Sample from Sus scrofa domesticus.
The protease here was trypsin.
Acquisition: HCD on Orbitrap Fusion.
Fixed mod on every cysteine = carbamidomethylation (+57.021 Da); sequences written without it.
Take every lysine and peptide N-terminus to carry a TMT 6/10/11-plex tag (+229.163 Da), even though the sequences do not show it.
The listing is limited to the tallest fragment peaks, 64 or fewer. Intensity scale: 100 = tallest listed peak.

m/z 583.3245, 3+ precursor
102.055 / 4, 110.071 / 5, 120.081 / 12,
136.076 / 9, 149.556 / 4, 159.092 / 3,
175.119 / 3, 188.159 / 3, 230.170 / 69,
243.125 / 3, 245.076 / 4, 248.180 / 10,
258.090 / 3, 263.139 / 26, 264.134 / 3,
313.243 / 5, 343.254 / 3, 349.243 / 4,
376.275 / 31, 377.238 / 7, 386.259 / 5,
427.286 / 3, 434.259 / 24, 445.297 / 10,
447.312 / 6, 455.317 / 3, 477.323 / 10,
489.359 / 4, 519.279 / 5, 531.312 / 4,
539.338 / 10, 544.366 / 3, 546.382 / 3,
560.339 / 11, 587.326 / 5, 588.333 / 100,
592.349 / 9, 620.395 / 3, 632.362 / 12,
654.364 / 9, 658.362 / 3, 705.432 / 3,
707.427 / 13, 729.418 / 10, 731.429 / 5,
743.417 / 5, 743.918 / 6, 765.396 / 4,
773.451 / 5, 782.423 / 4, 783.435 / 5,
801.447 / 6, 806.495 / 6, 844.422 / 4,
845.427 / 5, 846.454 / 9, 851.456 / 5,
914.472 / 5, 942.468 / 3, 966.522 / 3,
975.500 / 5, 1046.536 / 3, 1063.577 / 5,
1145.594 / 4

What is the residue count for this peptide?
Peptide length = 12 residues.

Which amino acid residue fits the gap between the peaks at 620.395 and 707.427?
The residue matching the gap of 87.032 is serine (S), residue mass 87.032.

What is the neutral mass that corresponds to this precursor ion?
By the relation M = (m/z − 1.00728) × 3, M is 1746.952 Da.

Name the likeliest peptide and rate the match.
FGPGPPCVSKPF
Match probability: 0.99

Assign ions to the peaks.
120.08 -> imm. F; 230.17 -> whole tag; 263.14 -> y2; 349.24 -> a1; 377.24 -> b1; 434.26 -> b2; 531.31 -> b3; 544.37 -> int(VSK); 560.34 -> a4; 588.33 -> b4; 620.40 -> y3; 707.43 -> y4; 743.42 -> b10^2; 743.92 -> b10^2 iso1; 783.44 -> b11-NH3^2; 801.45 -> int(PCVSK); 806.50 -> y5; 914.47 -> a7; 942.47 -> b7; 966.52 -> y6; 1063.58 -> y7

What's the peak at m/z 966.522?
The peak at m/z 966.522 belongs to y6, i.e. the last 6 residues (CVSKPF), charge 1+.

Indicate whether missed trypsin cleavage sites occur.
No.